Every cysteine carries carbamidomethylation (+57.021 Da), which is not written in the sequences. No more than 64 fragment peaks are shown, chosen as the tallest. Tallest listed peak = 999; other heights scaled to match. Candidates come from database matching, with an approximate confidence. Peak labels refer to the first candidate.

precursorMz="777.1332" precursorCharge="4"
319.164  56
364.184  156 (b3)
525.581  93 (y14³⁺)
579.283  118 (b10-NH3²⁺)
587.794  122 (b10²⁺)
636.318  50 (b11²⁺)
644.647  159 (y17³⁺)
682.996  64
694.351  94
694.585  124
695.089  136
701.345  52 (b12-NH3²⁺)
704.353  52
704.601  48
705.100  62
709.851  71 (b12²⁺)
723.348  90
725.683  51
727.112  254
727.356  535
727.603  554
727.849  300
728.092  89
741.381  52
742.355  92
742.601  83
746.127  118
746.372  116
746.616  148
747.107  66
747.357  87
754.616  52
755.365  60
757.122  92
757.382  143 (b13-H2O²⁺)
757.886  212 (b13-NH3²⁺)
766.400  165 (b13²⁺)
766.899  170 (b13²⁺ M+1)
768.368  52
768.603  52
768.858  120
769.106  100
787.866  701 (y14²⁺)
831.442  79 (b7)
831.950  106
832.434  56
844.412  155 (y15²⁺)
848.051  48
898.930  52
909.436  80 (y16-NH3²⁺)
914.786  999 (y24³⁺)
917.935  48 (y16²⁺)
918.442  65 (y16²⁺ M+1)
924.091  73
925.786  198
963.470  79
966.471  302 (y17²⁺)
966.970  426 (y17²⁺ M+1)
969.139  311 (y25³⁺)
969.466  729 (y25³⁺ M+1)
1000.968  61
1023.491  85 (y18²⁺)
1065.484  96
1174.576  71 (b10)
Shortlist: {"SLYPDRVTQNPFIPTFGDDQCLLHGSK": 0.90}
Modified residues: only the fixed ones
Share of listed intensity explained: 55%
Protein match: Glutamate receptor ionotropic, NMDA 2B (Grin2b, Q01097)
Location: 1374-1400
Neutral mass: 3104.504 Da

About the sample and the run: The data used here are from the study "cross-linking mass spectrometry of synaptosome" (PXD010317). Taxon: Mus musculus. Sample conditions: run type: fraction series; strain: C57BL/6; material: hippocampus; extract: synaptosome fraction; treatment: DSSO cross-linking; fraction: SCX fraction 17. Peptides were produced with trypsin as the protease. Data were collected with CID fragmentation on LTQ Orbitrap Elite.